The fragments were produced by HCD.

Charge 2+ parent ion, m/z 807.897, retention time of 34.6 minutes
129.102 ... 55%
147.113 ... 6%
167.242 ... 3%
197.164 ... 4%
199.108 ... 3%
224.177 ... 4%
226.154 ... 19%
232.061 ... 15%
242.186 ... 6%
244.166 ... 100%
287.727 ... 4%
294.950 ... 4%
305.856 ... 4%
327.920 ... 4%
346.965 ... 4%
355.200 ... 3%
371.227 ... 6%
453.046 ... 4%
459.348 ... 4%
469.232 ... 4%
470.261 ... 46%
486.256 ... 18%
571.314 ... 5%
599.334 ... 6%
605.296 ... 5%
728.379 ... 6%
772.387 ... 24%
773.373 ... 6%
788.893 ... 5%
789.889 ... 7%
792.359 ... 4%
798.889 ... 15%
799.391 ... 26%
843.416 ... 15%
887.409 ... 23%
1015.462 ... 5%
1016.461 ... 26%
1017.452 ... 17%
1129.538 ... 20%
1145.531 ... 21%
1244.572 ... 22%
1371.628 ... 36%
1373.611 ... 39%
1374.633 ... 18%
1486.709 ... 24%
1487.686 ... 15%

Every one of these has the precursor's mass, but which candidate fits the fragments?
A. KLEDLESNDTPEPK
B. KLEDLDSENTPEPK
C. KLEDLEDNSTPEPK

C

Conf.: confident
Assignments: 147.113 (y1), 244.166 (y2), 470.261 (y4), 571.314 (y5), 772.387 (y7), 887.409 (y8), 1016.461 (y9), 1129.538 (y10), 1244.572 (y11), 1373.611 (y12), 1486.709 (y13), 242.186 (b2), 371.227 (b3), 486.256 (b4), 599.334 (b5), 728.379 (b6), 843.416 (b7), 1145.531 (b10), 1371.628 (b12), 129.102 (y1-H2O), 226.154 (y2-H2O), 355.200 (y3-H2O), 224.177 (b2-H2O), 469.232 (b4-NH3), 798.889 (prec-H2O++), 799.391 (prec-NH3++), 199.108 (internal-TP)